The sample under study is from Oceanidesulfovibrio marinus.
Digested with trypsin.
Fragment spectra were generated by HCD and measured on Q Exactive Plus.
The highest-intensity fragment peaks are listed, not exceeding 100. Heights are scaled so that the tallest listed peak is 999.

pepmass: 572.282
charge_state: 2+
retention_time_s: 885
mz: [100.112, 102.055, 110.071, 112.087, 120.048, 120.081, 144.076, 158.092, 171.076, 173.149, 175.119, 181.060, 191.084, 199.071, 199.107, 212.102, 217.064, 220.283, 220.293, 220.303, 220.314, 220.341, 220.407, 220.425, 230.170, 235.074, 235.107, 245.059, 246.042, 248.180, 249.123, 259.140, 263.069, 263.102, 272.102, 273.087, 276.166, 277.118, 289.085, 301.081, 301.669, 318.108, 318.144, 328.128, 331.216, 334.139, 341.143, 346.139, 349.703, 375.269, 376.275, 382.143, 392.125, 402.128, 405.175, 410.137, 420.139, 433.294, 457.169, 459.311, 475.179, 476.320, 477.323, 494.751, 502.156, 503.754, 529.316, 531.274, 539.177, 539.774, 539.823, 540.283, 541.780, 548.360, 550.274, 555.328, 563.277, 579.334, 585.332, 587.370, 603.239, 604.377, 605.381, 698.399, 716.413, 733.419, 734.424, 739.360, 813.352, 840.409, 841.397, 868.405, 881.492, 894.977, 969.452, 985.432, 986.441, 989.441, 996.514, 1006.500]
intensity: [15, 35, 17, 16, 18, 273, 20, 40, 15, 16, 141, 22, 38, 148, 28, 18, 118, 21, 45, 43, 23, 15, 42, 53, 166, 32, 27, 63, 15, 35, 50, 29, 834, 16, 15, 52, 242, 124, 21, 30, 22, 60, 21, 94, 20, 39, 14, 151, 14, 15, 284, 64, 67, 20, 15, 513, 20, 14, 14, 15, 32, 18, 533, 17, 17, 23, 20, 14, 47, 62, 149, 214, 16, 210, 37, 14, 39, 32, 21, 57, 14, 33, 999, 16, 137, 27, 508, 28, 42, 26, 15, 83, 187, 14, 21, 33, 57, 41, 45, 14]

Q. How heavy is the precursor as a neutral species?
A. 1142.549 Da, the result of (m/z minus 1.00728) times 2.

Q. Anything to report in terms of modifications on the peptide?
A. Yes. Modification entry: oxidation on M1 and a TMT 6/10/11-plex tag on K8.

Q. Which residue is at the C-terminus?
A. It is lysine (K).

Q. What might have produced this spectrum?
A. M[Oxidation]DFEGATK[TMT6plex]
Match confidence: very high, 99%

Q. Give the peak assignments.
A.
mz,ion
376.275,y(1)
477.323,y(2)
548.360,y(3)
605.381,y(4)
734.424,y(5)
881.492,y(6)
996.514,y(7)
263.069,b(2)
410.137,b(3)
539.177,b(4)
459.311,y(2)-H2O
587.370,y(4)-H2O
716.413,y(5)-H2O
199.071,b(2)-CH4SO
245.059,b(2)-H2O
346.139,b(3)-CH4SO
392.125,b(3)-H2O
475.179,b(4)-CH4SO
603.239,b(6)-CH4SO
120.048,a(1)
235.074,a(2)
382.143,a(3)
540.283,p-CH4SO²⁺
563.277,p-H2O²⁺
235.107,int DF-CO
249.123,int FE-CO
263.102,int DF
277.118,int FE
334.139,int FEG
405.175,int FEGA
102.055,Imm-E
120.081,Imm-F
230.170,cleaved tag

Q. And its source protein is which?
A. Branched-chain amino acid ABC transporter substrate-binding protein (DQK91_04950, A0A6P1ZNW6), residues 334 to 341.

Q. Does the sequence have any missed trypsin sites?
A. Missed cleavages: none.

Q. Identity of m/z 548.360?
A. For m/z 548.360, the assignment is y(3): the last 3 residues (ATK), charge 1+.

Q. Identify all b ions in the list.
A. b2, b3 and b4.